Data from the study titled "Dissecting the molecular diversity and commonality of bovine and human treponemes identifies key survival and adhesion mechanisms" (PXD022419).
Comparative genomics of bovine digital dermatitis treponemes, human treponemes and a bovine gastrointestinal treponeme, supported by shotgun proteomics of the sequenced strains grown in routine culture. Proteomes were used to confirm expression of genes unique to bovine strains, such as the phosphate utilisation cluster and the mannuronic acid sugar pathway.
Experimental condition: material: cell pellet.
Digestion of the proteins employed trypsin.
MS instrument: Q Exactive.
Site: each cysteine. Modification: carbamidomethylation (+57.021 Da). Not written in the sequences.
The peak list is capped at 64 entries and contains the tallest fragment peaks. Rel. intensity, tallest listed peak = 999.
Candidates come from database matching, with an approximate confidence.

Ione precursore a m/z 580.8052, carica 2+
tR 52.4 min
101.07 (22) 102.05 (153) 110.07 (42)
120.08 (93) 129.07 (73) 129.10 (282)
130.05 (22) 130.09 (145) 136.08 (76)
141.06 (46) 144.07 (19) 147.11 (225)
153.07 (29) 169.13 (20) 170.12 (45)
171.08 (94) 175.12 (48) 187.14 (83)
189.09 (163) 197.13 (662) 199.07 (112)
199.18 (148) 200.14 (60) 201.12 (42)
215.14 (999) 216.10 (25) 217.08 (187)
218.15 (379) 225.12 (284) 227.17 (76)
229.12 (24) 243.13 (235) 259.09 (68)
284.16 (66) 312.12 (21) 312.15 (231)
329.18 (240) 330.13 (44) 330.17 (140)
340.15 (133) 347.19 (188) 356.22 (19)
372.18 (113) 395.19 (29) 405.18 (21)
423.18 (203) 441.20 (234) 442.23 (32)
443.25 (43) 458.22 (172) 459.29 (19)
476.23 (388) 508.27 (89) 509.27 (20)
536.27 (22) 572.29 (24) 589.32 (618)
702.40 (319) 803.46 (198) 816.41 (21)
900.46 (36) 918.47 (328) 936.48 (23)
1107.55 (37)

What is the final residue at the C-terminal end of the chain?
Residue: lysine (K).

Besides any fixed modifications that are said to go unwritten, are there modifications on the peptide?
No, there is none to report.

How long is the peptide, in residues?
10 residues long.

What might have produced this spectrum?
ELDTLIEEAK
Confidence: 0.99

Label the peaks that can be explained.
a1 at 102.05, y1-H2O at 129.10, y1-NH3 at 130.09, y1 at 147.11, int(DT-CO) at 189.09, int(DT-H2O) at 199.07, int(LI-CO) at 199.18, y2-H2O at 200.14, y2-NH3 at 201.12, a2 at 215.14, int(DT) at 217.08, y2 at 218.15, b2-H2O at 225.12, int(LI) at 227.17, int(LD) at 229.12, b2 at 243.13, int(EE) at 259.09, int(EEA-H2O) at 312.12, y3-H2O at 329.18, int(EEA) at 330.13, a3 at 330.17, b3-H2O at 340.15, y3 at 347.19, int(LIE) at 356.22, int(IEE) at 372.18, b4-H2O at 441.20, int(LDTL) at 443.25, y4-H2O at 458.22, y4 at 476.23, b5 at 572.29, y5 at 589.32, y6 at 702.40, y7 at 803.46, y8-H2O at 900.46, y8 at 918.47

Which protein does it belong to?
Transcription elongation factor GreA (greA, A0AA87NKW6, Treponema medium), residues 33 to 42.

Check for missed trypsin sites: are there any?
No missed cleavages.